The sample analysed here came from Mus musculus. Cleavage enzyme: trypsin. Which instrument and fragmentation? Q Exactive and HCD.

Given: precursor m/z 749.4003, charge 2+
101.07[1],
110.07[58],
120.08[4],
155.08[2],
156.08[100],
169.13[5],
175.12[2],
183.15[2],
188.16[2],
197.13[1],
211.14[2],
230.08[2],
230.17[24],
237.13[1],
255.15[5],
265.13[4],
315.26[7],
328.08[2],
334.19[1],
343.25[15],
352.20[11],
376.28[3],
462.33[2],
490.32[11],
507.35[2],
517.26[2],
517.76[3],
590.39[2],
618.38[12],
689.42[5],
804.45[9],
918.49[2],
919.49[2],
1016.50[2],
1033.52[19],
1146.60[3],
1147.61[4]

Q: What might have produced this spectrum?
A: (+229.16)-LFQADNDLPVH
Confidence in the match: 99%
Other contenders: none close

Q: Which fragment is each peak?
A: 156.08 is y1; 110.07 is H immonium; 230.17 is tag ion; 1033.52 is b7; 343.25 is b1; 618.38 is b3; 490.32 is b2; 352.20 is y3; 804.45 is b5; 315.26 is a1; 255.15 is y2; 169.13 is internal-PV-CO; 689.42 is b4; 120.08 is F immonium; 1146.60 is b8; 230.08 is internal-DN; 919.49 is b6 iso1; 918.49 is b6; 211.14 is internal-LP; 590.39 is a3; 183.15 is internal-LP-CO; 462.33 is a2; 237.13 is y2-H2O; 197.13 is internal-PV; 334.19 is y3-H2O; 101.07 is Q immonium